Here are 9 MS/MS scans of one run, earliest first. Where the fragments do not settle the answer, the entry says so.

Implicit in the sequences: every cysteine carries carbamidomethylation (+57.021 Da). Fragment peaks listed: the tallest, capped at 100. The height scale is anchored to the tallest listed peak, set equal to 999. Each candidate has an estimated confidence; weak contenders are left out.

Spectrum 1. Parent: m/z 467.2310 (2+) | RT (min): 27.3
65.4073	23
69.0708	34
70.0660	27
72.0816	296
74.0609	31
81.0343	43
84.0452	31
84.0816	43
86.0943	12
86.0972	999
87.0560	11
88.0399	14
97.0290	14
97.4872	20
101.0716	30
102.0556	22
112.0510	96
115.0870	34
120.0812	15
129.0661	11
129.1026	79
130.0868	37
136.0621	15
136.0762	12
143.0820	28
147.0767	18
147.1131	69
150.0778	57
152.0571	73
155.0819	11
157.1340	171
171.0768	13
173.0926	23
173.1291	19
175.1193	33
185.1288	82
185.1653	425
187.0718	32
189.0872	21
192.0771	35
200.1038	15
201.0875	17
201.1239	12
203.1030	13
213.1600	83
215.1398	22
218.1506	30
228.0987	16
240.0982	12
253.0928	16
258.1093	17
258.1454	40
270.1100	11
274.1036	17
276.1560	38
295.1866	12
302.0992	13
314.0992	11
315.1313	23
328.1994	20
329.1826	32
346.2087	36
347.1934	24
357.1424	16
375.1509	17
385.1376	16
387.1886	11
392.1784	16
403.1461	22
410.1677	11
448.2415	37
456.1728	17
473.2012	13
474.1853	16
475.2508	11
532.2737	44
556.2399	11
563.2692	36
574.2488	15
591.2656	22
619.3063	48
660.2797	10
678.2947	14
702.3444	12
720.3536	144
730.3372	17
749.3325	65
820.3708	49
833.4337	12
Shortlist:
1. IAADDTAEK 99%
Modifications: none | Bonds covered: 8 of 8 | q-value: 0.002 | Observed mass: 932.447 Da
Peak labels: y1 +K = 147.1131, y2 +E = 276.1560, y3 +A = 347.1934, y4 +T = 448.2415, y5 +D = 563.2692, y6 +D = 678.2947, y7 +A = 749.3325, y8 +A = 820.3708, b2 +IA = 185.1288, y1-18 = 129.1026, y1-17 = 130.0868, y2-18 = 258.1454, y3-18 = 329.1826, y6-18 = 660.2797, a2 = 157.1340, int. AAD = 258.1093, int. ADD = 302.0992, int. ADDT = 403.1461, imm. T = 74.0609, imm. E-18 = 84.0452, imm. K-17 = 84.0816, imm. L/I = 86.0972, imm. D = 88.0399, imm. E = 102.0556

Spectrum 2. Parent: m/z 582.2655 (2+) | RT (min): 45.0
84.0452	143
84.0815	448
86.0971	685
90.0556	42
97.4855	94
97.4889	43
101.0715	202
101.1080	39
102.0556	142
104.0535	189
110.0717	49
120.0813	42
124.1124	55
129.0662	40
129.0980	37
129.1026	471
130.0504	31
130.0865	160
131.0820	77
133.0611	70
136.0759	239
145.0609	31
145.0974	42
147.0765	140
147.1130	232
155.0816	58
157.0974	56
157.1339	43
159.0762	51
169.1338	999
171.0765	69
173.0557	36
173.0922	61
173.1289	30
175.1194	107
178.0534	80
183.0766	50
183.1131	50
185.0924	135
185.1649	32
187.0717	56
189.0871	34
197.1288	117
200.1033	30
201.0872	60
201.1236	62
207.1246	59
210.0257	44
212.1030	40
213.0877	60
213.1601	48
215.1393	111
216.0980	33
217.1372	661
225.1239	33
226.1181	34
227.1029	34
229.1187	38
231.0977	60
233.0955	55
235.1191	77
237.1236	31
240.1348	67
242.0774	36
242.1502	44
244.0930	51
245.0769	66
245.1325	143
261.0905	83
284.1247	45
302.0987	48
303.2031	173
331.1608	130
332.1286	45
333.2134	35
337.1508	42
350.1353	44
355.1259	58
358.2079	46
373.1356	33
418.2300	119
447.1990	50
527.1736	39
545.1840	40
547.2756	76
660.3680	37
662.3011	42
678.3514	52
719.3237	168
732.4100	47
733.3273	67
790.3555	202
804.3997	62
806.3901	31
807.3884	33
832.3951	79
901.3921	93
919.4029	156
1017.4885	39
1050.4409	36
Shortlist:
1. LMEAGDEDGVK 99%
Modifications: none | Bonds covered: 9 of 10 | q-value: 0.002 | Observed mass: 1162.516 Da
Peak labels: y1 +K = 147.1130, y3 +GV = 303.2031, y4 +D = 418.2300, y5 +E = 547.2756, y6 +D = 662.3011, y7 +G = 719.3237, y8 +A = 790.3555, y9 +E = 919.4029, y10 +M = 1050.4409, b2 +LM = 245.1325, y1-18 = 129.1026, y1-17 = 130.0865, y9-18 = 901.3921, a2 = 217.1372, int. AGD = 244.0930, int. GDE = 302.0987, int. MEA = 332.1286, int. EAGD = 373.1356, imm. E-18 = 84.0452, imm. K-17 = 84.0815, imm. L/I = 86.0971, imm. K = 101.1080, imm. E = 102.0556, imm. M = 104.0535

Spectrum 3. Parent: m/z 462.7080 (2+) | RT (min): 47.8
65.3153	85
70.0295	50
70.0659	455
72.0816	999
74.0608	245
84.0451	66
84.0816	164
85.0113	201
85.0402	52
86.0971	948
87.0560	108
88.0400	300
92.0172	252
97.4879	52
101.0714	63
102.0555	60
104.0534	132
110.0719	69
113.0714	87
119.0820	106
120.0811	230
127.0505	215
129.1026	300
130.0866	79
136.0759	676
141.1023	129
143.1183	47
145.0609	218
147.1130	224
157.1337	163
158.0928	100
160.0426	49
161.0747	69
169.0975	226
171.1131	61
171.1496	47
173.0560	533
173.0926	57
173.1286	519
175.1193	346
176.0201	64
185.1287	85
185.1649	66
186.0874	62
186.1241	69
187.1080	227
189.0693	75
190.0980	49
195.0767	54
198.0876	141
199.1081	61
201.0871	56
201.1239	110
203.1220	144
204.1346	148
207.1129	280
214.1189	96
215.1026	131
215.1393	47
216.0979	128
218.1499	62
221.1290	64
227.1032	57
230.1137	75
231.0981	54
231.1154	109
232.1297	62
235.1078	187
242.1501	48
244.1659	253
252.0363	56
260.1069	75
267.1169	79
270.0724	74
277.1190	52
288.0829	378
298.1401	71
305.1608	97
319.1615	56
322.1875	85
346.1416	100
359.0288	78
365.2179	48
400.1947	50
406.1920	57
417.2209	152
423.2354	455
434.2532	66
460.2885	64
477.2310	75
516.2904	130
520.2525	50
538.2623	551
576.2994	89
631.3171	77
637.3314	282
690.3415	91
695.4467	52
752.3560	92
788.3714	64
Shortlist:
1. DGDVDTFR 95%
Modifications: none | Bonds covered: 6 of 7 | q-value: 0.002 | Observed mass: 923.401 Da
Peak labels: y1 +R = 175.1193, y2 +F = 322.1875, y3 +T = 423.2354, y4 +D = 538.2623, y5 +V = 637.3314, y6 +D = 752.3560, b2 +DG = 173.0560, b3 +D = 288.0829, y1-17 = 158.0928, y2-17 = 305.1608, y4-18 = 520.2525, b3-18 = 270.0724, a1 = 88.0400, a2 = 145.0609, imm. V = 72.0816, imm. T = 74.0608, imm. F = 120.0811

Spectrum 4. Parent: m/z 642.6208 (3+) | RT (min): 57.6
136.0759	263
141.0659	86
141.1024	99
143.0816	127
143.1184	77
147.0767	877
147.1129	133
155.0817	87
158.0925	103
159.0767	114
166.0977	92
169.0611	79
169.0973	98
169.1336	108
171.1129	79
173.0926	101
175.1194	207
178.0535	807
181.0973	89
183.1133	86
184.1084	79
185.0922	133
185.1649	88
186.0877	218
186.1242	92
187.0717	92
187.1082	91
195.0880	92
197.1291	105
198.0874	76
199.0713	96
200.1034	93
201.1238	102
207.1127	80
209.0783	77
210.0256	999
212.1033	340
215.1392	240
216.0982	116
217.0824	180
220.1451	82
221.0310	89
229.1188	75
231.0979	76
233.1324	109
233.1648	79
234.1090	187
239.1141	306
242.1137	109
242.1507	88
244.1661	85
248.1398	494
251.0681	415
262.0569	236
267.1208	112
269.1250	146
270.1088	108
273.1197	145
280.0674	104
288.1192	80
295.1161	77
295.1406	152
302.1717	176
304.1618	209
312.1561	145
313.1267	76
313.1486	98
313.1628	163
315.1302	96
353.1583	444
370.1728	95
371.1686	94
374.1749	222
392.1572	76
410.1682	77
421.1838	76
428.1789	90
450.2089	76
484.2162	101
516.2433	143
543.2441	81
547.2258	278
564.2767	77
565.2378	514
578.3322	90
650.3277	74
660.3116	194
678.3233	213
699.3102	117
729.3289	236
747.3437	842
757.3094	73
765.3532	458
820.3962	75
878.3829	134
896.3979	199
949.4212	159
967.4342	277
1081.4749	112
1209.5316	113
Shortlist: unknown
Observed mass: 1924.841 Da

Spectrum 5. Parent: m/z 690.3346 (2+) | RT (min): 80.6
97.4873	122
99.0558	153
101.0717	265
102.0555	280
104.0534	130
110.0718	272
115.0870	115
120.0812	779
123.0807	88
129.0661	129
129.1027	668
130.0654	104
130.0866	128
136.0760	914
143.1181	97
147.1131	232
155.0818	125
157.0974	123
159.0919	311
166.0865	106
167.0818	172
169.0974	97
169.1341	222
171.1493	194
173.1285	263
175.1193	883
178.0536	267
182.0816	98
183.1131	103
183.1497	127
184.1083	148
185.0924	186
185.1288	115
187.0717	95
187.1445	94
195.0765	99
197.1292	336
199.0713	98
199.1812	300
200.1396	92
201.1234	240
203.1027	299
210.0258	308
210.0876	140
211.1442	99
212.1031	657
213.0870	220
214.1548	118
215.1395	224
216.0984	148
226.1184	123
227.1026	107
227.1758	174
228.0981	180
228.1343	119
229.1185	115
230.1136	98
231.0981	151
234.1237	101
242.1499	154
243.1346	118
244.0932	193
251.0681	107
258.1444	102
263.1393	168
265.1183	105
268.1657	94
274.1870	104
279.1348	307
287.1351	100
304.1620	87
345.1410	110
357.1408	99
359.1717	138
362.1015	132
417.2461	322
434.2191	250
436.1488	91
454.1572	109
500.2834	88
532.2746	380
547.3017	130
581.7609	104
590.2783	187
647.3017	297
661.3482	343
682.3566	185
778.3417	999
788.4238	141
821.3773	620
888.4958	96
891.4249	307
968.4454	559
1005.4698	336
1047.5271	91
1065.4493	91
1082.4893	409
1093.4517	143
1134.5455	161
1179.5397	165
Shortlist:
1. LSPNFCNLCVR 99%
Modifications: only the fixed ones | Bonds covered: 9 of 10 | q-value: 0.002 | Observed mass: 1378.655 Da
Peak labels: y1 +R = 175.1193, y2 +V = 274.1870, y3 +C = 434.2191, y4 +L = 547.3017, y5 +N = 661.3482, y6 +C = 821.3773, y7 +F = 968.4454, y8 +N = 1082.4893, y9 +P = 1179.5397, y9^2+ = 590.2783, b2 +LS = 201.1234, y9-17^2+ = 581.7609, b2-18 = 183.1131, a2 = 173.1285, int. PNF = 359.1717, imm. F = 120.0812

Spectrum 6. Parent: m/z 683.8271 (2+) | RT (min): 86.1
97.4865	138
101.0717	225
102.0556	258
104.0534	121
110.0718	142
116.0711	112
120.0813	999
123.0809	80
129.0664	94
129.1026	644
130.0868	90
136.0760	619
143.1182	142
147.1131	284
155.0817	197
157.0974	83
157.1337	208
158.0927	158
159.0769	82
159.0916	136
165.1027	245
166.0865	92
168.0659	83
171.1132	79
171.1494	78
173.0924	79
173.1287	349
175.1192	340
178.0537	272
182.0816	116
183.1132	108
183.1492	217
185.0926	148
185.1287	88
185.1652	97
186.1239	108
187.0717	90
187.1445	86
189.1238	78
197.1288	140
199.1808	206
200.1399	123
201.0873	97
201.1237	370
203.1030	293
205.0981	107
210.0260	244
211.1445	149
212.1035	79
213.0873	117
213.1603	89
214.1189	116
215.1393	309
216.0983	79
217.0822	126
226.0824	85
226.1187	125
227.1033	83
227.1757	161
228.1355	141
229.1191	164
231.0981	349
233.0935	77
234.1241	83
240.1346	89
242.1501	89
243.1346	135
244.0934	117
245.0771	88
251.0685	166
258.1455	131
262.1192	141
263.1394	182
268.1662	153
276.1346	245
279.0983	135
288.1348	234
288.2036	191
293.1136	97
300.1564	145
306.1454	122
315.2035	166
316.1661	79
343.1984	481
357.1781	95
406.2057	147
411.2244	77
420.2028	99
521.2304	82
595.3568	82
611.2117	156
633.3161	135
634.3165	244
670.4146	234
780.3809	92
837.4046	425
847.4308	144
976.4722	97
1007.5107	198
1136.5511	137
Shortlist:
1. TEEGLGFNVMGGR 95%
Modifications: none | Bonds covered: 7 of 12 | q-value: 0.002 | Observed mass: 1365.640 Da
Peak labels: y1 +R = 175.1192, y4 +MGG = 420.2028, y6 +NV = 633.3161, y7 +F = 780.3809, y8 +G = 837.4046, y10 +GL = 1007.5107, y11 +E = 1136.5511, b2 +TE = 231.0981, y1-17 = 158.0927, b2-18 = 213.0873, a2 = 203.1030, int. GLG = 228.1355, int. EGL = 300.1564, int. EGLG = 357.1781, imm. E = 102.0556, imm. M = 104.0534, imm. F = 120.0813

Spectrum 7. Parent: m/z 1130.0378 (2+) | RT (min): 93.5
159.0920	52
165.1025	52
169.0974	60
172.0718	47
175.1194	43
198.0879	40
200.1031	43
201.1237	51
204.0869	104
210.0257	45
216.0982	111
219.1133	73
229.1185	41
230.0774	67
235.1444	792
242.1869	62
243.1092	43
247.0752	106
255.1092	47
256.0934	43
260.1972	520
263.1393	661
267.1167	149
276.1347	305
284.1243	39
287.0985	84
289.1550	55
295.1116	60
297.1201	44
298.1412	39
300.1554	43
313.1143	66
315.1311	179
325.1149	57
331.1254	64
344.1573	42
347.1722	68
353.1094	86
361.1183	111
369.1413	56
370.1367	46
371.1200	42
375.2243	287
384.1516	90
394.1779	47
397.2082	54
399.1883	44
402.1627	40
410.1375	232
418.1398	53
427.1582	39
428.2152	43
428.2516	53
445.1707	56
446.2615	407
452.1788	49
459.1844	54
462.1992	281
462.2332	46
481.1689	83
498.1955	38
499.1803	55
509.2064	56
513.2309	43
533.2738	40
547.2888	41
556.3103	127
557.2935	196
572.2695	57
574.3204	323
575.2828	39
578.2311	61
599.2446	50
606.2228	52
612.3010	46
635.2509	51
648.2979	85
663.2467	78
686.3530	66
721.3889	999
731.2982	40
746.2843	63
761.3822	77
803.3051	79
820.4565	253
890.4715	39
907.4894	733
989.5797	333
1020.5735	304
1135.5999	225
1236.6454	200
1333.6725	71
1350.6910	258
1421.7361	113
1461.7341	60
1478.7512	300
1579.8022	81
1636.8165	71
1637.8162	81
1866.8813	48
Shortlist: no reliable match
Observed mass: 2258.061 Da

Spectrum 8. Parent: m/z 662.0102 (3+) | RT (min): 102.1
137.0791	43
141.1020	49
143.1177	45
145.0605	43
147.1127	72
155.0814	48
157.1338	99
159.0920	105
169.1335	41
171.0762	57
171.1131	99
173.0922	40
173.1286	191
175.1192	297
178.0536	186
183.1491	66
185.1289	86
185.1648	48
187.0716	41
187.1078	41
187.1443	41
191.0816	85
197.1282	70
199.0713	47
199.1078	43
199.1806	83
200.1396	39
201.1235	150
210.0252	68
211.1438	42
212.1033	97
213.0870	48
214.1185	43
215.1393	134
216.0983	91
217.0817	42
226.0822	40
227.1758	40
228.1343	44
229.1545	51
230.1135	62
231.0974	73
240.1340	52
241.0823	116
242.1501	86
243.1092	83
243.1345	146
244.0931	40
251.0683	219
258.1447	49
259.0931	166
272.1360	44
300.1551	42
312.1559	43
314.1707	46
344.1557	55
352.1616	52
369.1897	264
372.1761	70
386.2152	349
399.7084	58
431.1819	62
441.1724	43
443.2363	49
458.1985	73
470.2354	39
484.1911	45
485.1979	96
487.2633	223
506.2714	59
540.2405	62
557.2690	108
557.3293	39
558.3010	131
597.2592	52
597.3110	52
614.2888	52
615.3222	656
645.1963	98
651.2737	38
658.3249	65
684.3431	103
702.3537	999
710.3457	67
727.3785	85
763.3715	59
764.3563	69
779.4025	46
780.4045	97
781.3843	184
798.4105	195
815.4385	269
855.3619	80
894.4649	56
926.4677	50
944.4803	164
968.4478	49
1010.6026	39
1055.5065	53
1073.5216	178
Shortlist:
1. TNQNVGLAIEELSGATPNR 99%
Modifications: none | Bonds covered: 16 of 18 | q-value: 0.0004 | Observed mass: 1983.009 Da
Peak labels: y1 +R = 175.1192, y3 +PN = 386.2152, y4 +T = 487.2633, y5 +A = 558.3010, y6 +G = 615.3222, y7 +S = 702.3537, y8 +L = 815.4385, y9 +E = 944.4803, y10 +E = 1073.5216, b2 +TN = 216.0983, b3 +Q = 344.1557, b4 +N = 458.1985, b5 +V = 557.2690, b6 +G = 614.2888, b7 +L = 727.3785, b8 +A = 798.4105, y2-17 = 272.1360, y3-17 = 369.1897, y4-17 = 470.2354, y6-18 = 597.3110, y7-18 = 684.3431, y8-17^2+ = 399.7084, y9-18 = 926.4677, y10-18 = 1055.5065, b2-17 = 199.0713, b4-17 = 441.1724, b5-17 = 540.2405, b6-17 = 597.2592, b7-17 = 710.3457, b8-18 = 780.4045, b8-17 = 781.3843, b9-17 = 894.4649, int. GL-28 = 143.1177, int. SG = 145.0605, int. AT-18 = 155.0814, int. LA-28 = 157.1338, int. GL = 171.1131, int. AT = 173.0922, int. LS-28 = 173.1286, int. LA = 185.1289, int. TP = 199.1078, int. LS = 201.1235, int. PN = 212.1033, int. NV = 214.1185, int. IE-28 = 215.1393, int. GAT = 230.1135, int. EE-28 = 231.0974, int. LSG-18 = 240.1340, int. EE-18 = 241.0823, int. GLA = 242.1501, int. NQ = 243.1092, int. IE = 243.1345, int. LSG = 258.1447, int. EE = 259.0931, int. AIE = 314.1707, int. IEE = 372.1761

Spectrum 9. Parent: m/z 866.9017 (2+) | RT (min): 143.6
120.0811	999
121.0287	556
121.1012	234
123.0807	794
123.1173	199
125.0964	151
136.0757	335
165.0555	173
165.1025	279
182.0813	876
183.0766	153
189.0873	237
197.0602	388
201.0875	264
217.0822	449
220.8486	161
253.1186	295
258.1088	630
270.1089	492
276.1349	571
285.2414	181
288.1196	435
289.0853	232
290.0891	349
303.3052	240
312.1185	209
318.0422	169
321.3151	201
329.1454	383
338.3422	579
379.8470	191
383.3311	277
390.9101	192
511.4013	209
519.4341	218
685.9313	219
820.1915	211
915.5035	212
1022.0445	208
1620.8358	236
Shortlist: no peptide assigned
Observed mass: 1731.789 Da

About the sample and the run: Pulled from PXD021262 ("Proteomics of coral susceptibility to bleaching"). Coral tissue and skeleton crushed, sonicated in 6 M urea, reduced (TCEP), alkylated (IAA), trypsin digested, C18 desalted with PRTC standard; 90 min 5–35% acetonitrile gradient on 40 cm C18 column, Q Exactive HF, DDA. Digested with trypsin. Fragmentation mode: HCD.